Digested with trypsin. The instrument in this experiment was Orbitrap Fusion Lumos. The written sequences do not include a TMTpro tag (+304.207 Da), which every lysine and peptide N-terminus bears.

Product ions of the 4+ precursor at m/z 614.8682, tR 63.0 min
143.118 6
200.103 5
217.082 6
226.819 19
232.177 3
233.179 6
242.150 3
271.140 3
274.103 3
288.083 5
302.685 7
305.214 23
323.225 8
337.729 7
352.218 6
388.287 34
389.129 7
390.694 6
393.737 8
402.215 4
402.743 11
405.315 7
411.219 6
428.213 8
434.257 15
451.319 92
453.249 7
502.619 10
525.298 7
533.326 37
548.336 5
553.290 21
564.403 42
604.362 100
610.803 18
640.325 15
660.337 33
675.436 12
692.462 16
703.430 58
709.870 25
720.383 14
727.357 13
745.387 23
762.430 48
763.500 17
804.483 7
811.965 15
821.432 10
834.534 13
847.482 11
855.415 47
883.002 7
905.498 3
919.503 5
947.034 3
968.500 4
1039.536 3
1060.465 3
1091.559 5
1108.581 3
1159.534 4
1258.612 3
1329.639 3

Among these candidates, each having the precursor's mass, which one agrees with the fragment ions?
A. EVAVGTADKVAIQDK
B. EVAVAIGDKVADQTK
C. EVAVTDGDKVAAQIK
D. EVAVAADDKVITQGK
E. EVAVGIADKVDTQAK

EVAVTDGDKVAAQIK (C). How many b and y ions does each candidate match? 5 for A, 5 for B, 17 for C, 5 for D and 5 for E.

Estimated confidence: confident, 99%
Fragment annotation:
m/z 200.103: internal AQ
m/z 217.082: internal TD
m/z 242.150: internal QI
m/z 271.140: internal AAQ
m/z 274.103: internal TDG
m/z 288.083: internal DGD
m/z 305.214: whole tag
m/z 389.129: internal TDGD
m/z 434.257: b1
m/z 451.319: y1
m/z 533.326: b2
m/z 548.336: internal DK
m/z 564.403: y2
m/z 604.362: b3
m/z 675.436: y3-NH3
m/z 692.462: y3
m/z 703.430: b4
m/z 720.383: internal DGDK
m/z 762.430: b9²⁺
m/z 763.500: y4
m/z 804.483: b5
m/z 811.965: b10²⁺
m/z 834.534: y5
m/z 847.482: b11²⁺
m/z 883.002: b12²⁺
m/z 919.503: b6
m/z 947.034: b13²⁺
m/z 1091.559: b8